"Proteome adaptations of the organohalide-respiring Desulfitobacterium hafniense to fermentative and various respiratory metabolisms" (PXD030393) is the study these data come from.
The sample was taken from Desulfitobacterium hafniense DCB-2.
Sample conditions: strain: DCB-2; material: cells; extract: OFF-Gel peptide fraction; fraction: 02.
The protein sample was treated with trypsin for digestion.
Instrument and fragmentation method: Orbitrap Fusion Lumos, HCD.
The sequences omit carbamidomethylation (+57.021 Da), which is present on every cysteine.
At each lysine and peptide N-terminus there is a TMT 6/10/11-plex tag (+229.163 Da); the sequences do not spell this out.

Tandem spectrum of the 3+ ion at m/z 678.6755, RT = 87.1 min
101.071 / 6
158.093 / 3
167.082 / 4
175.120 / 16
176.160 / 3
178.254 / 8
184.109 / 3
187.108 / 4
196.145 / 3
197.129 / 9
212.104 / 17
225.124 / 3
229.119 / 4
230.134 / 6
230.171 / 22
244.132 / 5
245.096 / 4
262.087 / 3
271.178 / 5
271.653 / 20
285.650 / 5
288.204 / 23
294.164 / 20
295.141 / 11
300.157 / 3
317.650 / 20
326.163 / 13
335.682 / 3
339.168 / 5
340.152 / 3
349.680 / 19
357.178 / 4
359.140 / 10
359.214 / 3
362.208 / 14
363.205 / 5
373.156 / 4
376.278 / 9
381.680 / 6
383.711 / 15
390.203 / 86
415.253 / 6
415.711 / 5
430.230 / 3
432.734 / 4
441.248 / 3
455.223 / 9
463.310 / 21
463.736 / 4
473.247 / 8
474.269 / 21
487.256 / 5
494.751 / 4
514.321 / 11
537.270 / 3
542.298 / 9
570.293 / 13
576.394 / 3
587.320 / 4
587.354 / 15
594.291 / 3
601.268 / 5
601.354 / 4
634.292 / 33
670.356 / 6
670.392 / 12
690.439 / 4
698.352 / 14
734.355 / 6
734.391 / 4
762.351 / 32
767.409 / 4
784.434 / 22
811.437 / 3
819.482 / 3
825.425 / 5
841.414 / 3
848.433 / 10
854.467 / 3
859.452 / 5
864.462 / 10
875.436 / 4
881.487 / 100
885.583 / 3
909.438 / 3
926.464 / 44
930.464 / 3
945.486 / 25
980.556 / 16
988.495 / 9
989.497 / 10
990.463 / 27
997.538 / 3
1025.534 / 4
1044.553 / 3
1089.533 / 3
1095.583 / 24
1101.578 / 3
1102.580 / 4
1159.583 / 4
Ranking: {"CPM[Oxidation]QIDVPNM[Oxidation]IGELR": "99%"}
Modifications: oxidation on M3 and oxidation on M10
Chemical formula: C82[13C]4H145N22[15N]O27S3
Bonds covered: 13 of 14
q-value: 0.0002
Protein's organism: Desulfitobacterium hafniense
Neutral mass: 2033.005 Da
Stretches of unproven order: G12-E13
Ion assignments: y8-CH4SO 881.487 | b1 390.203 | b6-CH4SO 926.464 | b3 634.292 | b4 762.351 | b6 990.463 | y8 945.486 | y10-CH4SO 1095.583 | y2 288.204 | whole tag 230.171 | y7-CH4SO 784.434 | y4 474.269 | y1 175.120 | y9-CH4SO 980.556 | y5 587.354 | a1 362.208 | b4-CH4SO 698.352 | b3-CH4SO 570.293 | y6-CH4SO 670.392 | y7 848.433 | int PNM[Oxidation] 359.140 | y8²⁺ 473.247 | a4 734.355 | Imm-Q 101.071 | y2-NH3 271.178 | b2 487.256 | y7-H2O²⁺ 415.711 | int PM[Oxidation]QID 601.268 | y10 1159.583 | int QID 357.178 | b7-CH4SO 1025.534 | int PM[Oxidation]Q 373.156 | y6 734.391 | b5 875.436 | y1-NH3 158.093 | b7 1089.533 | b5-CH4SO 811.437 | y8-CH4SO²⁺ 441.248 | int IGE 300.157 | y9 1044.553